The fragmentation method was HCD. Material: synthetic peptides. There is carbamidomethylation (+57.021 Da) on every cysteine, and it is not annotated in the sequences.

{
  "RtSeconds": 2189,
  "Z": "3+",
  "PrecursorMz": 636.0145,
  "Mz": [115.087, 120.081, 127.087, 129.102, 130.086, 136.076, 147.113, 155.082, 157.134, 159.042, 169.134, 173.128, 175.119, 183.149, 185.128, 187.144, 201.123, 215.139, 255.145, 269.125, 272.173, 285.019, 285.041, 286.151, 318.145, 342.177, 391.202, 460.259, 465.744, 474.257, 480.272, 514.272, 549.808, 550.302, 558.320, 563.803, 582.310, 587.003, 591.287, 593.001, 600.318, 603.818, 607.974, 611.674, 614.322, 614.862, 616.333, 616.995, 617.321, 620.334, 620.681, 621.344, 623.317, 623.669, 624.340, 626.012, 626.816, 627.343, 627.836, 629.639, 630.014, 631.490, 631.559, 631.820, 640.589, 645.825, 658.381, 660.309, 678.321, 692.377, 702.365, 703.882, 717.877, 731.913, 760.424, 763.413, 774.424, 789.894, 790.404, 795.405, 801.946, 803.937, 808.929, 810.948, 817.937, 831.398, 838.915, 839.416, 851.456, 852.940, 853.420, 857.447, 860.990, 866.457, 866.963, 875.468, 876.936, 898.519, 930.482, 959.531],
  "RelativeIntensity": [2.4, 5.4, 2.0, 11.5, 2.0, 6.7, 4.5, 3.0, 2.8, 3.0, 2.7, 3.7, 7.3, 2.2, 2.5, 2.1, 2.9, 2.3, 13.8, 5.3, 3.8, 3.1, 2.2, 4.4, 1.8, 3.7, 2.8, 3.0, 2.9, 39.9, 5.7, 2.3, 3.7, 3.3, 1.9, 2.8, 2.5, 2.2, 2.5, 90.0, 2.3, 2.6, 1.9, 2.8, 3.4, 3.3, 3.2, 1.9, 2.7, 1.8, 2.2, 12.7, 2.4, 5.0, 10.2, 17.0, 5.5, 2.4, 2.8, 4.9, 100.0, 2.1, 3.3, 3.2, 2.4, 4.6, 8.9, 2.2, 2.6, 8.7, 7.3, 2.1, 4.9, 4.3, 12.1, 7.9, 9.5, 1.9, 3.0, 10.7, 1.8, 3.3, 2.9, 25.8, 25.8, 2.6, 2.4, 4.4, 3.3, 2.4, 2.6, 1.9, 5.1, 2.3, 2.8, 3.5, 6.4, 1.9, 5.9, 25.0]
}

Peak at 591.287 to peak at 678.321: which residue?
A residue mass of 87.032, that of serine (S), matches the observed gap of 87.034.

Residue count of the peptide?
17 amino acid residues.

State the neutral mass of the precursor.
Multiplying (m/z − 1.00728) by 3 gives a neutral mass of 1905.022 Da.

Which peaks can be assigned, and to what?
175.119 -> y1+ +R, 272.173 -> y2+ +P, 692.377 -> y6+, 763.413 -> y7+ +A, 959.531 -> y9+ +PV, 480.272 -> y9++, 558.320 -> y10++ +R, 614.862 -> y11++ +I, 658.381 -> y12++ +S, 731.913 -> y13++ +F, 760.424 -> y14++ +G, 810.948 -> y15++ +T, 593.001 -> y16+++ +R, 286.151 -> b2+ +ER, 591.287 -> b5+ +TGF, 678.321 -> b6+ +S, 474.257 -> b8++ +IR, 717.877 -> b13++, 774.424 -> b14++ +L, 817.937 -> b15++ +S, 866.457 -> b16++ +P, 255.145 -> y2-NH3+, 342.177 -> y3-NH3+, 549.808 -> y10-NH3++, 801.946 -> y15-H2O++, 269.125 -> b2-NH3+, 660.309 -> b6-H2O+, 930.482 -> b8-NH3+, 465.744 -> b8-NH3++, 514.272 -> b9-NH3++, 563.803 -> b10-NH3++, 627.343 -> b12-H2O++, 627.836 -> b12-NH3++, 808.929 -> b15-H2O++, 630.014 -> precursor-H2O+++, 173.128 -> internal SI-CO, 201.123 -> internal SI, 120.081 -> imm(F), 136.076 -> imm(Y), 866.963 -> b16++ isotope

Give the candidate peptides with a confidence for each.
ERTGFSIRPVAGYLSPR (near certain, 99%)